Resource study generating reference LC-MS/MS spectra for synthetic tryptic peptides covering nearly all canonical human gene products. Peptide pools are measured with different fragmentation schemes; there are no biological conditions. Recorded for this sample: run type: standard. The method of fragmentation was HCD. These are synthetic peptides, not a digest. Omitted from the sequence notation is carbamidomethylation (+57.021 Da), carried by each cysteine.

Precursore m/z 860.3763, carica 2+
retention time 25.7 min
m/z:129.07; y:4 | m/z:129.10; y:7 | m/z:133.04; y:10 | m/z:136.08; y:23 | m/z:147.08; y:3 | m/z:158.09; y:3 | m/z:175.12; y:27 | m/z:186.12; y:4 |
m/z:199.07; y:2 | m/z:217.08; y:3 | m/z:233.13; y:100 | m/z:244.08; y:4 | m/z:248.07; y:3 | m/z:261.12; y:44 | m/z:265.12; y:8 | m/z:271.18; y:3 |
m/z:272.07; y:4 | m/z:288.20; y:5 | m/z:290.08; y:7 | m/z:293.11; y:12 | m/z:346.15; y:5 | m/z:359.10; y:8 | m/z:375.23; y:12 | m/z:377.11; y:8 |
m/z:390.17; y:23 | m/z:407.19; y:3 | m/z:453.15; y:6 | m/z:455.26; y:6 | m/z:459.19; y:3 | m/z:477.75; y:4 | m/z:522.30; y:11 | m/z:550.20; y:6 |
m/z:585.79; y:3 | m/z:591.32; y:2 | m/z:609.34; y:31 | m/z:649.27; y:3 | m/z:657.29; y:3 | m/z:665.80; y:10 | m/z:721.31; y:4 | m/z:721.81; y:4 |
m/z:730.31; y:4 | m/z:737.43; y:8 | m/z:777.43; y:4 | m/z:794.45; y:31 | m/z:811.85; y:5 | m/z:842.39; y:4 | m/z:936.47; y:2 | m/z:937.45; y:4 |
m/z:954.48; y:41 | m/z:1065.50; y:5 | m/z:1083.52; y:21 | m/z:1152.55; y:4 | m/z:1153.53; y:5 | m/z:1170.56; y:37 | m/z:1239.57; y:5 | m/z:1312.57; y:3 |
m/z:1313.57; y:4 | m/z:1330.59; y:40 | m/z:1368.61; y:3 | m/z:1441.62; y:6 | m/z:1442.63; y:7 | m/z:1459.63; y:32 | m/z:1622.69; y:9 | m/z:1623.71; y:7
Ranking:
* PYECSECGKSFSLR: 99%
Mods: only the fixed ones | Formula: C72H110N20O25S2 | Monoisotopic mass: 1718.7392 Da | Mass error: -0.7 ppm | Precursor neutral mass: 1718.738 Da | Residues whose order the peaks leave open: none
Explained peaks: a(2) 233.13, b(2) 261.12, y(8) 954.48, y(11) 1330.59, y(10) 1170.56, y(12) 1459.63, y(5) 609.34, y(7) 794.45, y(1) 175.12, b(3) 390.17, imm. Y 136.08, y(9) 1083.52, internal YE 293.11, y(3) 375.23, y(4) 522.30, y(11)^2 665.80, imm. C(cam) 133.04, y(13) 1622.69, internal YE-CO 265.12, y(6) 737.43, internal ECS-H2O 359.10, internal ECS 377.11, internal EC 290.08, b(4) 550.20, y(12)-H2O 1441.62, internal YEC 453.15, internal CGK 346.15, y(10)-NH3 1153.53, y(2) 288.20, y(9)-H2O 1065.50, y(13)^2 811.85, y(12)^2 730.31, y(8)-NH3 937.45, y(11)-NH3 1313.57, y(10)-H2O 1152.55, y(8)^2 477.75, y(12)-H2O^2 M+1 721.81, internal EC-H2O 272.07, internal GK 186.12, y(12)-H2O^2 721.31, y(7)-NH3 777.43, y(11)-NH3^2 657.29, internal SE 217.08, internal CS 248.07, y(2)-NH3 271.18, y(11)-H2O 1312.57, y(10)^2 585.79, y(1)-NH3 158.09, y(8)-H2O 936.47, internal SE-H2O 199.07